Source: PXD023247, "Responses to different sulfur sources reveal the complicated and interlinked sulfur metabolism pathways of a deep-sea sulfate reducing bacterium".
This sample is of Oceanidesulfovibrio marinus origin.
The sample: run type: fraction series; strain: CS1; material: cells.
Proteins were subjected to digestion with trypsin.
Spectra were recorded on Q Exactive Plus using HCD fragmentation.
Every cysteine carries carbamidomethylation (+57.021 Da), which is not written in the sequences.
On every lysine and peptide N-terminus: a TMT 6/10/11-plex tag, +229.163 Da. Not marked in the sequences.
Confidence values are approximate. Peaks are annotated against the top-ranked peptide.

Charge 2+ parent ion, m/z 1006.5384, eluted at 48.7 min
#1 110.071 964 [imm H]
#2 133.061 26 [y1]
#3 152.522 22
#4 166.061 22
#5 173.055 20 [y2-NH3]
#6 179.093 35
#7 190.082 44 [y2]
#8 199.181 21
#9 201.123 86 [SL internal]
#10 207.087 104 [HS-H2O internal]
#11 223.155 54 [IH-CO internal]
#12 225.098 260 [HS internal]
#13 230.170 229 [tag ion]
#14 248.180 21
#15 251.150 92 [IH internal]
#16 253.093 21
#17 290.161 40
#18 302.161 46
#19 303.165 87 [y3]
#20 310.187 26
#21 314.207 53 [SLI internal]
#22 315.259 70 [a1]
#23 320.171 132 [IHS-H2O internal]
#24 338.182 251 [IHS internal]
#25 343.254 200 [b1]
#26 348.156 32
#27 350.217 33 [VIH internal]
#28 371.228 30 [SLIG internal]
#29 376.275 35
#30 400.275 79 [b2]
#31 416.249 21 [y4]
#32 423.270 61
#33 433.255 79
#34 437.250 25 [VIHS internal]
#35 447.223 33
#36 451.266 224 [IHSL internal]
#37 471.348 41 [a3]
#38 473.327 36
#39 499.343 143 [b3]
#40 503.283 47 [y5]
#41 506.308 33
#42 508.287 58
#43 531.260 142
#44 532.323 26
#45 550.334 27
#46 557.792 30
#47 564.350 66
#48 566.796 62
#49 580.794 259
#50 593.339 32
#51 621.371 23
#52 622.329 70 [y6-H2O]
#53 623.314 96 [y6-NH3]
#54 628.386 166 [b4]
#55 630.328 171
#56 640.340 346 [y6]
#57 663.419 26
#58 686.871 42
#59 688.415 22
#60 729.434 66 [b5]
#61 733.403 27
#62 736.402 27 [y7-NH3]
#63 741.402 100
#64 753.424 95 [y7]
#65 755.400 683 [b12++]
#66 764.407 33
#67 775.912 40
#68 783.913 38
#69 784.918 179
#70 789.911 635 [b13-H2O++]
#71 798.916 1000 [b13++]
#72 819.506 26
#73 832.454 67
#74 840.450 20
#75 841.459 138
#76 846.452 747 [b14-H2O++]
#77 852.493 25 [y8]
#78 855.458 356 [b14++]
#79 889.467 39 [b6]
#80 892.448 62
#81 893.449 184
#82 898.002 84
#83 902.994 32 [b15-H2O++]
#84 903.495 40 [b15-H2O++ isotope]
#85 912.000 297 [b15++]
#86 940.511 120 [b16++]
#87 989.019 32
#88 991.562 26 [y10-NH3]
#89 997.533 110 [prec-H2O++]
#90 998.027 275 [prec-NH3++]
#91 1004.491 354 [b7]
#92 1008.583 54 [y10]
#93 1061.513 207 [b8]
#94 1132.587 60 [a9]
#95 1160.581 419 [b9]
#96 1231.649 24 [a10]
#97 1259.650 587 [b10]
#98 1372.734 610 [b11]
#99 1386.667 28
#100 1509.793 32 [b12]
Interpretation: LGVETCDGVVIHSLIGN (0.99)
PTMs: only the fixed ones; Molecular formula: C84[13C]4H147N22[15N]O28S; Monoisotopic mass: 2011.0611 Da; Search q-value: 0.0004